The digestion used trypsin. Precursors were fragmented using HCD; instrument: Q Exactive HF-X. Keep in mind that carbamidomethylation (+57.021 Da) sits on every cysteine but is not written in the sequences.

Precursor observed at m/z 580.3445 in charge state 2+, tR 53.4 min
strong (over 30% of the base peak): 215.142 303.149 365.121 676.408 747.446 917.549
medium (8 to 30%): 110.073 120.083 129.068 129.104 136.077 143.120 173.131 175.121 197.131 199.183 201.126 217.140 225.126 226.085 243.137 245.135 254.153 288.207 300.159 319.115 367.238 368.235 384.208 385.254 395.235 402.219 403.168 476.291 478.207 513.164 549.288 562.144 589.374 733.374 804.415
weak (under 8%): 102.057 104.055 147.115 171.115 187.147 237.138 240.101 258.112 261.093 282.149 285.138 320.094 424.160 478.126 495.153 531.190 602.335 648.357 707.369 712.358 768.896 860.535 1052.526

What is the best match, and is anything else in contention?
ELGIASLSTLR (99%)

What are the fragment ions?
102.057  a1
143.120  int(LG-CO)
171.115  int(LG)
173.131  int(SL-CO)
175.121  y1
201.126  int(SL)
215.142  a2
225.126  b2-H2O
243.137  b2
282.149  b3-H2O
288.207  y2
300.159  b3
395.235  b4-H2O
476.291  y4
589.374  y5
676.408  y6
747.446  y7
860.535  y8
917.549  y9

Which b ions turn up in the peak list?
b2 and b3.

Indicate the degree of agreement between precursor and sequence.
Calculated m/z 580.3377 implies an error of +11.7 ppm.

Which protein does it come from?
DUF2087 domain-containing protein (RAK27_06820, A0AAW9K4S4, Carnobacterium maltaromaticum), residues 91 to 101.